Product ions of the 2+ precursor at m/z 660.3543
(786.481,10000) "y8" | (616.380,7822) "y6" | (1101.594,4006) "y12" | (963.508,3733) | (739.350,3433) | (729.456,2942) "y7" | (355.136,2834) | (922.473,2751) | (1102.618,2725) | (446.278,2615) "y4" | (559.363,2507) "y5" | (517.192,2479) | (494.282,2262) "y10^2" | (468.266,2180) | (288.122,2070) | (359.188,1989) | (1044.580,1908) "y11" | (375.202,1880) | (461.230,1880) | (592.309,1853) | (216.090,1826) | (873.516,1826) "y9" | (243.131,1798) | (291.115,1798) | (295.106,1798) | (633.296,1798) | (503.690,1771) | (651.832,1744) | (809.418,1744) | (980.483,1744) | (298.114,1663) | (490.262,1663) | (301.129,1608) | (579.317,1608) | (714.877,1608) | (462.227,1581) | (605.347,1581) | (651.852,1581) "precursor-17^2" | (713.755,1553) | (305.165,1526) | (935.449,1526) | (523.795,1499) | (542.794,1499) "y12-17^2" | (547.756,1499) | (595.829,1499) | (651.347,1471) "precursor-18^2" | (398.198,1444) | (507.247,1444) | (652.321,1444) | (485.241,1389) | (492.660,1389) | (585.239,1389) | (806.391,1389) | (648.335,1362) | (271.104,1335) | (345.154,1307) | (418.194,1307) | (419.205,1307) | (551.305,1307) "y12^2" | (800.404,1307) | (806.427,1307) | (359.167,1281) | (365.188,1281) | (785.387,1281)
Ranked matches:
  AFGGNSGLGLSIAR [0.99]
Modified residues: none; Precursor error: -4.0 ppm; Explained intensity: 32%; Cleavages seen: 9 of 13; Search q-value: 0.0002; Protein's organism: Caulobacter vibrioides; Observed mass: 1318.694 Da

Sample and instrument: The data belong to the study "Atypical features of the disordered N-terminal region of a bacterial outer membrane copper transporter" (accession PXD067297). The sample is from Caulobacter vibrioides NA1000. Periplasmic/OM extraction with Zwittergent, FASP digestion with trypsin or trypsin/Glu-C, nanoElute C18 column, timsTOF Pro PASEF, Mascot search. Sample details: strain: NA1000; medium: PYE. The protease here was trypsin. Instrument = timsTOF Pro.